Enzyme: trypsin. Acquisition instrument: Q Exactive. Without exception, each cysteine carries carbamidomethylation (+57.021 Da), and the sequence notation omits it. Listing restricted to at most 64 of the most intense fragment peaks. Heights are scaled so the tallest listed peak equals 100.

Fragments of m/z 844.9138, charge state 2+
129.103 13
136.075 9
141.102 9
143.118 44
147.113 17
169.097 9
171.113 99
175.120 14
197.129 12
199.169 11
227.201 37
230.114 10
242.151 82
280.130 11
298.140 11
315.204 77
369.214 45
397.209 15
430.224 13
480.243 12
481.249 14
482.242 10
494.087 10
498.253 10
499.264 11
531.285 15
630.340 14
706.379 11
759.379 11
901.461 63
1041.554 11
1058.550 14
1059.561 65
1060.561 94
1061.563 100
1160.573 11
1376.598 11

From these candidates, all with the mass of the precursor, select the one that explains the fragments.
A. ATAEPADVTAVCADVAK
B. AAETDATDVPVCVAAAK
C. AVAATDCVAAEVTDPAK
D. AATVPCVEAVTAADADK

Best fit: C

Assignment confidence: confident
Interpreted peaks:
  147.11 y1
  315.20 y3
  430.22 y4
  531.29 y5
  630.34 y6
  759.38 y7
  901.46 y9
  1160.57 y11
  171.11 b2
  242.15 b3
  129.10 y1-H2O
  143.12 a2
  141.10 PA-CO internal
  169.10 PA internal